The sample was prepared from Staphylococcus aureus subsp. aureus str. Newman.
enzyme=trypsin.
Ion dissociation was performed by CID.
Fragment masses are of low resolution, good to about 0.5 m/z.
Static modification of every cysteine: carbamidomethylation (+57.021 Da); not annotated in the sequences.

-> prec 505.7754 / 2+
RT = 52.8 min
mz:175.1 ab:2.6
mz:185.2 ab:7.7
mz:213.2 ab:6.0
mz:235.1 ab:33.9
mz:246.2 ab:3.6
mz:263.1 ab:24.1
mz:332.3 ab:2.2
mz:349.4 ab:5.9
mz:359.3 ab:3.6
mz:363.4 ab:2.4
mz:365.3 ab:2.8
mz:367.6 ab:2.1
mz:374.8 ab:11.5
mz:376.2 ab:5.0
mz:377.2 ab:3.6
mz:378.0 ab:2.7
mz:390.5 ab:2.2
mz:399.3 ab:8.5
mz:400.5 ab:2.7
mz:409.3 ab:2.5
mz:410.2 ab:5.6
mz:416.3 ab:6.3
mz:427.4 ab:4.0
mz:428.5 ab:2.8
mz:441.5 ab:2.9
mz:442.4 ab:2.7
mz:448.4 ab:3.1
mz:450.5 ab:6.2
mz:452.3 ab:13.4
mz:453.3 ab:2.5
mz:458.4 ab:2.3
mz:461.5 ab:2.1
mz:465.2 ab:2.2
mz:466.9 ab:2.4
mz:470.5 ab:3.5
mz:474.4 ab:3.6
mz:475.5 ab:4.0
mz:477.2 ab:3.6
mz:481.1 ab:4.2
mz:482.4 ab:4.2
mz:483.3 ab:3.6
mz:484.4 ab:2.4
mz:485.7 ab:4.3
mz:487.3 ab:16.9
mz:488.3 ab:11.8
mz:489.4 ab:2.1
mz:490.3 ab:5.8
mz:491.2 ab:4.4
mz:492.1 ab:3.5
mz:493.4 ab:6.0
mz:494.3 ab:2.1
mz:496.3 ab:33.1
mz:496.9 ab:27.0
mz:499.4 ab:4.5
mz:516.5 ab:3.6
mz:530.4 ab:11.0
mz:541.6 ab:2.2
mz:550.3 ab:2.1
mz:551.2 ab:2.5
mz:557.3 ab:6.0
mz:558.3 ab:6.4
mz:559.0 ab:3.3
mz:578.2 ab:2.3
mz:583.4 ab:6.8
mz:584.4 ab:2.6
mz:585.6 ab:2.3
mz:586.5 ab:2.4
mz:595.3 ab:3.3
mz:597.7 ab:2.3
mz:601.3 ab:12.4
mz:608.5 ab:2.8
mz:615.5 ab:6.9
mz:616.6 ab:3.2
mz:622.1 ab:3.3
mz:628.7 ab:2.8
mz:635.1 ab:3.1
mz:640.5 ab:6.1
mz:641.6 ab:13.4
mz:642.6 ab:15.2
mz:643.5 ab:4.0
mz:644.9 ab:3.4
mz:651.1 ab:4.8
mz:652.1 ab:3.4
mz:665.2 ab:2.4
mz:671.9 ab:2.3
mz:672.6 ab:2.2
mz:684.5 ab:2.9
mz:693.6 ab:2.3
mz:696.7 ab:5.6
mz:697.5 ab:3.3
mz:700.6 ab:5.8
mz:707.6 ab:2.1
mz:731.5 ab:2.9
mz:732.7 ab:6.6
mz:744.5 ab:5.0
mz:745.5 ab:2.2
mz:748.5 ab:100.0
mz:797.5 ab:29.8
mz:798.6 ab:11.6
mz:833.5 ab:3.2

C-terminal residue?
Arginine (R).

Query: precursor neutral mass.
The calculation (m/z − 1.00728) × 2 returns 1009.536 Da.

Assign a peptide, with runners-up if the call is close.
YVFANGIAR (confident, 99%)

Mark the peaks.
748.5 y7
235.1 a2
496.9 precursor-H2O²⁺
263.1 b2
601.3 y6
374.8 y7²⁺
530.4 y5
399.3 y4-NH3
416.3 y4
410.2 b3
246.2 y2
359.3 y3
595.3 b5
400.5 y4-NH3 isotope
175.1 y1